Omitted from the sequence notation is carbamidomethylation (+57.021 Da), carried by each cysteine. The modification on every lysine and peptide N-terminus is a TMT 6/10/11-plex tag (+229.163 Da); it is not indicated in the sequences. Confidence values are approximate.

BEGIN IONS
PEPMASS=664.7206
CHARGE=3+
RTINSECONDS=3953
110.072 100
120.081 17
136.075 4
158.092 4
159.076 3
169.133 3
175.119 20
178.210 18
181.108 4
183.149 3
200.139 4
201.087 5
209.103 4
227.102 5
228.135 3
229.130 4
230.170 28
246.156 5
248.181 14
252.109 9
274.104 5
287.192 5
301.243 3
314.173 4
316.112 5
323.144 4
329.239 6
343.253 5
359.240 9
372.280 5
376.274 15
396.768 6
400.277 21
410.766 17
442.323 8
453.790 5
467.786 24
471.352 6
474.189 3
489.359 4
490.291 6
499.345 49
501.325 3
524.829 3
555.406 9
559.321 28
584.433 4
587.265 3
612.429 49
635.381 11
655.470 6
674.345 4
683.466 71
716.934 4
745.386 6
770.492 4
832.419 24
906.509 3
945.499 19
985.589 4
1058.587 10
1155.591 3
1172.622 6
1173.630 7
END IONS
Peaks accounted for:
y1 175.119
y2 246.156
y3 359.240
y5 559.321
y6 674.345
y7 745.386
y8 832.419
y9 945.499
y10 1058.587
y11 1172.622
b1 287.192
b2 400.277
b3 499.345
b4 612.429
b5 683.466
b6++ 410.766
b7++ 467.786
y1-NH3 158.092
y2-NH3 229.130
y11-NH3 1155.591
a2 372.280
a3 471.352
a4 584.433
a5 655.470
internal SA 159.076
internal AH-CO 181.108
internal NL-CO 200.139
internal AE 201.087
internal AH 209.103
internal NL 228.135
internal HN 252.109
internal SAD 274.104
internal AEL 314.173
internal DAE 316.112
internal AHN 323.144
imm(H) 110.072
intact tag 230.170
y11 isotope 1173.630
Interpretation: GLVIAHNLLSADAELAR [0.99]
Modifications: only the fixed ones; Chemical formula: C85[13C]4H151N24[15N]O26; Monoisotopic mass: 1991.1367 Da; Mass error: +1.7 ppm; Share of listed intensity explained: 77%; Bond coverage: 15 of 16; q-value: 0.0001; Protein's organism: Mus musculus

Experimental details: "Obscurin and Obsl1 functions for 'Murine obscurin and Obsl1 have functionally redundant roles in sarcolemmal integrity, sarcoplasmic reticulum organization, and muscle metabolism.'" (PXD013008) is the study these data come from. The specimen is from Mus musculus. Conditions of this sample: run type: fraction series; material: soleus muscle. The peptides result from digestion with trypsin. For these measurements the instrument was LTQ Orbitrap Elite and fragmentation was done by HCD.